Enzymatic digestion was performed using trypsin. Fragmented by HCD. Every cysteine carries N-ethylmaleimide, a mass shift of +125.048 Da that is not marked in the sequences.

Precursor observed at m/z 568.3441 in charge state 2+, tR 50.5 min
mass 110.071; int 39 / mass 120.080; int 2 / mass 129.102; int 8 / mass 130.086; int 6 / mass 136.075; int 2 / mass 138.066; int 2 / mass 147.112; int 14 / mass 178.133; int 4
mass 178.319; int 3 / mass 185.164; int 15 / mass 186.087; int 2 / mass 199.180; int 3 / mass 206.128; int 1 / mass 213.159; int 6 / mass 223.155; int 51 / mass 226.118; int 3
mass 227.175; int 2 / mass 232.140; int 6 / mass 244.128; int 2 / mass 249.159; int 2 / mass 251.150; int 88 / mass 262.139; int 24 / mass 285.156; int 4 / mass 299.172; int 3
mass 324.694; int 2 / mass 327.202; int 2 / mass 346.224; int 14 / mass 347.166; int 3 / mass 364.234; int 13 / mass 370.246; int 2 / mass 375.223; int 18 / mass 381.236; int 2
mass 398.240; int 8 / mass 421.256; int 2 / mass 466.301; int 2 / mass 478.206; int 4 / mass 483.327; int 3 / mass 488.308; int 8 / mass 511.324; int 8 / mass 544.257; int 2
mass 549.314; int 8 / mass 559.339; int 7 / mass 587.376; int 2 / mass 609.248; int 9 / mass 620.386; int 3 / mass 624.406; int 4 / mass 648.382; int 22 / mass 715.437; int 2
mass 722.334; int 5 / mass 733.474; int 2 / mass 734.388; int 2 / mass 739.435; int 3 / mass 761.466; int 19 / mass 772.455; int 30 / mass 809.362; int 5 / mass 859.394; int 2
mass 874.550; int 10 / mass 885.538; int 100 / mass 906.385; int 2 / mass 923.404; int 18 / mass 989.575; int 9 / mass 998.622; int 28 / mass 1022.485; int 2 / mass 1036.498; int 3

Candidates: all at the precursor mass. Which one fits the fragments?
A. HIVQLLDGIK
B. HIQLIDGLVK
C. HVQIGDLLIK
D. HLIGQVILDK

HLIGQVILDK, option D.

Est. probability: 99%
Marked peaks: 110.071 is imm H, 129.102 is y1-H2O+, 130.086 is y1-NH3+, 147.112 is y1+, 185.164 is int. VI-CO, 186.087 is int. GQ, 199.180 is int. LI-CO, 213.159 is int. VI, 223.155 is a2+, 227.175 is int. LI, 244.128 is y2-H2O+, 251.150 is b2+, 262.139 is y2+, 285.156 is int. GQV, 299.172 is int. IGQ, 324.694 is b6++, 346.224 is b3-H2O+, 364.234 is b3+, 375.223 is y3+, 381.236 is b7++, 398.240 is int. IGQV, 421.256 is b4+, 488.308 is y4+, 549.314 is b5+, 559.339 is precursor-H2O++, 587.376 is y5+, 620.386 is a6+, 648.382 is b6+, 715.437 is y6+, 733.474 is a7+, 761.466 is b7+, 772.455 is y7+, 874.550 is b8+, 885.538 is y8+, 989.575 is b9+, 998.622 is y9+